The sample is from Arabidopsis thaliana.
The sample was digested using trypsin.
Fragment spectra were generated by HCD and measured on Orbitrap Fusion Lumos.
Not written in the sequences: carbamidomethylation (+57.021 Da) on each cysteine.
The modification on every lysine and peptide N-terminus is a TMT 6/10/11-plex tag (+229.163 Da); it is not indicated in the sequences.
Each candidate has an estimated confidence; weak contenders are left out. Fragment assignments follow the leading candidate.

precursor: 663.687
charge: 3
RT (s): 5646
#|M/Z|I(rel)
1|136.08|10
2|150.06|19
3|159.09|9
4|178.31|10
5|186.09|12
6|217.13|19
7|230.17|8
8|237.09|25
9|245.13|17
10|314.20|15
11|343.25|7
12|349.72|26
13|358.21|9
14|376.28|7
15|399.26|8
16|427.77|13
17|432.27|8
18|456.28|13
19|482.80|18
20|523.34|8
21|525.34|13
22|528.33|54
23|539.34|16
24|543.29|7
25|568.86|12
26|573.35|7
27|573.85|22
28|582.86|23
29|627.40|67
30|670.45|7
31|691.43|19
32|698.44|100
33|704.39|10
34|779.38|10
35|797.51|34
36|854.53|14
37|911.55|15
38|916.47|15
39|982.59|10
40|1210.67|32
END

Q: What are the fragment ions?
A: y1+ = 150.06, y2+ = 237.09, y7+ = 779.38, b1+ = 343.25, b3+ = 528.33, b4+ = 627.40, b5+ = 698.44, b6+ = 797.51, b7+ = 854.53, b8+ = 911.55, b9+ = 982.59, b12+ = 1210.67, a5+ = 670.45, int(GQ) = 186.09, int(PF-CO) = 217.13, int(PF) = 245.13, int(PFL) = 358.21, int(PFLGQ) = 543.29, intact tag = 230.17

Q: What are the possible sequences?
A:
1) IGQVAVGGAGGNPFLGQSM (99%)

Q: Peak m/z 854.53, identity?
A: mz=854.53; ion=b7+; description=the first 7 residues (IGQVAVG), charge 1+

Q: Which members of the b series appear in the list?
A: b1, b3, b4, b5, b6, b7, b8, b9 and b12.